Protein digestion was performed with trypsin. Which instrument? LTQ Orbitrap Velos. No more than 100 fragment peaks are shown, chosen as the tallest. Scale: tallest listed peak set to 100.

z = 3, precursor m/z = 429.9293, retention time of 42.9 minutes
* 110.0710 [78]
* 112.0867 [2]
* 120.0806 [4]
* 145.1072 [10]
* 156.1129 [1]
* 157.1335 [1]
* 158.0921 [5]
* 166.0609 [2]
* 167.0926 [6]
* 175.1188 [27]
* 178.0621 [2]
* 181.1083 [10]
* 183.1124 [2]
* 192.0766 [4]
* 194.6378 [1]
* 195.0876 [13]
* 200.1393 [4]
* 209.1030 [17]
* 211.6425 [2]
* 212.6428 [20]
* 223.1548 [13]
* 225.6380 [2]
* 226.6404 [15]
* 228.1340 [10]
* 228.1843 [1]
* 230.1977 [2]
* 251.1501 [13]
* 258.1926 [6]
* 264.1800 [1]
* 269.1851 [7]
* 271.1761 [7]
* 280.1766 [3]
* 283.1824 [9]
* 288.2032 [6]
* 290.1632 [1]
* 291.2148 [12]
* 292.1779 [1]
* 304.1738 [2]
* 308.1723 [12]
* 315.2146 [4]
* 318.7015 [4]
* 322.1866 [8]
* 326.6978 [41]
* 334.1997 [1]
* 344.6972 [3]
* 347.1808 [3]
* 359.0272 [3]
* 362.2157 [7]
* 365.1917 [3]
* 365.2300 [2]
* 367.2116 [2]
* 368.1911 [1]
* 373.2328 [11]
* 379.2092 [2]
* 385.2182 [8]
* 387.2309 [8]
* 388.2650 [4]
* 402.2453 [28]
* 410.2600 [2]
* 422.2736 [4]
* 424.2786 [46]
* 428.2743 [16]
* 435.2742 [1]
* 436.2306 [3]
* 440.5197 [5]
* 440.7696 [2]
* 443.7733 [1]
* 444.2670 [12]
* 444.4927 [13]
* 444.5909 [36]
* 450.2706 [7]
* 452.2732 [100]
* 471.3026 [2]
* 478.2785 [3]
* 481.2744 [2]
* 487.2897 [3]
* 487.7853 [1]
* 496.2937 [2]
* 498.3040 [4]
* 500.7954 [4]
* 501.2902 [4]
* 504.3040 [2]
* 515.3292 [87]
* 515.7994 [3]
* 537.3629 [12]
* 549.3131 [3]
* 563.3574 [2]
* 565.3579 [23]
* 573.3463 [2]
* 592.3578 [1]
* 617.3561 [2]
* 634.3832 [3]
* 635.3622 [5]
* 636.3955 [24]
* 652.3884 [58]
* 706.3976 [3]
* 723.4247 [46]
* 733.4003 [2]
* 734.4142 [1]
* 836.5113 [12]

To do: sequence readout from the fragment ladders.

The precursor at m/z 429.9293, charge 3+, has a neutral mass of 1286.766 Da.

y series, C-terminal end first, starting from the mass of water plus a proton (19.018):
y1 175.1188: +156.1010 = R
y2 288.2032: +113.0844 = L/I
y3 402.2453: +114.0421 = N
y4 515.3292: +113.0839 = L/I
y5 652.3884: +137.0592 = H
y6 723.4247: +71.0363 = A
y7 836.5113: +113.0866 = L/I
Last y ion to MH+: 451.26 = an unread stretch

Start at 1.007 (a proton) and follow the b series from the N-terminus:
b1 258.1926: +257.1853 = L/I with the terminal +144.10
b2 315.2146: +57.0220 = G
b3 452.2732: +137.0586 = H
b4 565.3579: +113.0847 = L/I
b5 636.3955: +71.0376 = A

The assignment is [+144.1021]-IGHIAHLNLR, and calculation gives its mass as 1286.769 Da. These steps cannot tell L from I.

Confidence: secure
Annotated peaks: 110.0710 -> imm H, 112.0867 -> imm R-NH3, 145.1072 -> whole tag, 158.0921 -> y1-NH3, 167.0926 -> int GH-CO, 175.1188 -> y1, 181.1083 -> int AH-CO, 195.0876 -> int GH, 200.1393 -> int LN-CO, 209.1030 -> int AH, 223.1548 -> int HI-CO, 226.6404 -> b3²⁺, 228.1340 -> int LN, 230.1977 -> a1, 251.1501 -> int HI, 258.1926 -> b1, 271.1761 -> y2-NH3, 283.1824 -> b4²⁺, 288.2032 -> y2, 308.1723 -> int GHI, 315.2146 -> b2, 318.7015 -> b5²⁺, 322.1866 -> int HIA, 326.6978 -> y5²⁺, 362.2157 -> y6²⁺, 365.1917 -> int HLN, 379.2092 -> int GHIA, 385.2182 -> y3-NH3, 387.2309 -> b6²⁺, 402.2453 -> y3, 424.2786 -> a3, 435.2742 -> int IAHL, 436.2306 -> int AHLN, 443.7733 -> b7²⁺, 452.2732 -> b3, 478.2785 -> int HLNL, 487.2897 -> y8²⁺, 487.7853 -> y8²⁺ 13C, 498.3040 -> y4-NH3, 500.7954 -> b8²⁺, 501.2902 -> b8²⁺ 13C, 515.3292 -> y4, 515.7994 -> y9²⁺, 537.3629 -> a4, 565.3579 -> b4, 635.3622 -> y5-NH3, 636.3955 -> b5, 652.3884 -> y5, 706.3976 -> y6-NH3, 723.4247 -> y6, 836.5113 -> y7